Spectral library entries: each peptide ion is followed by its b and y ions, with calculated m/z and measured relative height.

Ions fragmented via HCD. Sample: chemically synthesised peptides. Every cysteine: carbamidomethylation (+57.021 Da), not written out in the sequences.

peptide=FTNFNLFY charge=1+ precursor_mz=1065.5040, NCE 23
363.166 10 b3,
510.235 9 b4,
556.277 6 y4,
624.278 24 b5,
737.362 100 b6,
884.430 71 b7

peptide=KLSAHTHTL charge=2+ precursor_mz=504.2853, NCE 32
132.102 8 y1,
233.150 48 y2,
242.186 15 b2,
370.208 30 y3,
388.214 20 b7++,
438.738 33 b8++,
440.238 10 y8++,
471.256 15 y4,
537.314 12 b5,
608.315 22 y5,
679.352 13 y6,
766.384 100 y7,
775.421 18 b7,
879.468 52 y8

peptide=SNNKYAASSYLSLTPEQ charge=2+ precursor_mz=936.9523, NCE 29
147.076 14 y1,
202.082 2 b2,
276.119 5 y2,
373.172 100 y3,
444.220 2 b4,
474.219 21 y4,
600.288 1 b11++,
607.283 4 b5,
643.804 1 b12++,
678.321 6 b6,
749.358 5 b7,
750.870 2 b14++,
787.420 2 y7,
836.390 2 b8,
863.918 2 b16++,
923.422 2 b9,
1086.485 3 b10,
1199.569 5 b11,
1286.601 3 b12,
1399.685 5 b13,
1500.733 13 b14

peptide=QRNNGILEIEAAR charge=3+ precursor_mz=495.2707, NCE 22
175.119 9 y1,
223.622 2 y4++,
246.156 7 y2,
280.164 13 y5++,
285.167 2 b2,
285.641 39 b5++,
317.193 24 y3,
342.183 33 b6++,
344.685 4 y6++,
398.725 18 b7++,
401.227 50 y7++,
446.236 74 y4,
457.769 2 y8++,
463.246 40 b8++,
486.280 10 y9++,
513.253 2 b4,
519.788 6 b9++,
559.320 84 y5,
570.274 68 b5,
584.309 5 b10++,
619.828 1 b11++,
683.358 100 b6,
688.362 83 y6,
796.442 22 b7,
801.446 96 y7,
914.531 2 y8,
925.485 22 b8

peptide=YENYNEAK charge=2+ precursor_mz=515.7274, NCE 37
147.113 30 y1,
218.150 51 y2,
293.113 42 b2,
347.193 24 y3,
407.156 29 b3,
461.235 47 y4,
624.299 36 y5,
738.342 100 y6,
867.384 54 y7